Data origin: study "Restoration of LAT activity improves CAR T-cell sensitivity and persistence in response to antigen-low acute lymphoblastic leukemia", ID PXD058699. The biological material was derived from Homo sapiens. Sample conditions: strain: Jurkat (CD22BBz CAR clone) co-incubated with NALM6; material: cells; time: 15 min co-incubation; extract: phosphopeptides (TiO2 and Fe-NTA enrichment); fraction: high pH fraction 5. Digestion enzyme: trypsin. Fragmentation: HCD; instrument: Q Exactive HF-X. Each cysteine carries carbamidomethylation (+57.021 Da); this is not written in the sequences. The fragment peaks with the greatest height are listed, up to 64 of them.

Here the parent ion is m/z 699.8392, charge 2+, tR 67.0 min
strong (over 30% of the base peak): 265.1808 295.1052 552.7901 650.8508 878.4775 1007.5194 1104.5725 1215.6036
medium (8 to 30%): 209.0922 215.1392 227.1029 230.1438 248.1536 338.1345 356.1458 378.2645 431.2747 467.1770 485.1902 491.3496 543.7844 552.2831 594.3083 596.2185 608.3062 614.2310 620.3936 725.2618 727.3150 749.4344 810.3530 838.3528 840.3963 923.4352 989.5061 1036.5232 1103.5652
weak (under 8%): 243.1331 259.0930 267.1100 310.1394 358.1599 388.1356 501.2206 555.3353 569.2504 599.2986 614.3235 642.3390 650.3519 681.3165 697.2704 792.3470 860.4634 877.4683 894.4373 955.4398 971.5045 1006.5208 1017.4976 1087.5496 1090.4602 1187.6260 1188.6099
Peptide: LT(+79.97)PEEEEILNK(+4.03) [0.99]
PTMs: phosphorylation on T2 and a SILAC label on K11
Chemical formula: C57H92[2H]4N13O25P
Theoretical neutral mass: 1397.6629 Da
Mass error: +0.7 ppm
Bond coverage: 8 of 10
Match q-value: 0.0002
Neutral mass: 1397.664 Da
Annotation:
internal PE-H2O: 209.09
internal EI-CO: 215.14
internal PE: 227.10
internal EI: 243.13
y2-NH3: 248.15
internal EE: 259.09
y2: 265.18
a2: 267.11
b2: 295.11
internal PEE-H2O: 338.13
internal PEE: 356.15
y3: 378.26
internal EEE: 388.14
internal PEEE: 485.19
y4: 491.35
internal EEEI: 501.22
y9-H2O 2+: 543.78
y9 2+: 552.79
y10-H3PO4 2+: 594.31
internal PEEEE: 614.23
y5: 620.39
precursor-H3PO4 2+: 650.85
internal PEEEEI: 727.32
y6: 749.43
b7-H3PO4: 810.35
y7-H2O: 860.46
y7: 878.48
b8-H3PO4: 923.44
y8-H2O: 989.51
y8: 1007.52
b9-H3PO4: 1036.52
y9-NH3: 1087.55
y9: 1104.57